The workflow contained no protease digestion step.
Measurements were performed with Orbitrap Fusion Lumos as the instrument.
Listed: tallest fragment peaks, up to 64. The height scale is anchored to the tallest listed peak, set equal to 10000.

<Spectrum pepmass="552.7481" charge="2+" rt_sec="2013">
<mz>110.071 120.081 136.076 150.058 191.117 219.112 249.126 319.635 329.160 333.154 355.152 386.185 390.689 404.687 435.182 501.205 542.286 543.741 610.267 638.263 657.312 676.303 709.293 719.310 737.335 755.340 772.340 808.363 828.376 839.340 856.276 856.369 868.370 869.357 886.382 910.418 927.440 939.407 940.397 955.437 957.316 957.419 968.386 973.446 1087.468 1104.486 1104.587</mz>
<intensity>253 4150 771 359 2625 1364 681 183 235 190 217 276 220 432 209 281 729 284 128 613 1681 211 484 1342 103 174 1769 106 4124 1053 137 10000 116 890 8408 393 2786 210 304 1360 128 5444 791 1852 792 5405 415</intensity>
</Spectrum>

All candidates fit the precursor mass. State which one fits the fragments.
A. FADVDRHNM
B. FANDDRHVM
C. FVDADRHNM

B fits best. b and y ions matched: 6 for A, 14 for B and 3 for C.

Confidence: firm, 99%
Peak identities:
- b7, 856.369
- y7, 886.382
- y8, 957.419
- precursor, 1104.486
- Imm-F, 120.081
- a7, 828.376
- a8, 927.440
- a2, 191.117
- y6, 772.340
- y5, 657.312
- b2, 219.112
- b8, 955.437
- b6, 719.310
- b7-NH3, 839.340
- y7-NH3, 869.357
- y4, 542.286
- y2, 249.126
- y1, 150.058
- y8-NH3, 940.397
- precursor-H2O++, 543.741
- internal NDDR, 501.205
- y3, 386.185
- Imm-H, 110.071
- y5++, 329.160
- y8-H2O, 939.407
- y7-NH3++, 435.182
- b3, 333.154
- y7-H2O, 868.370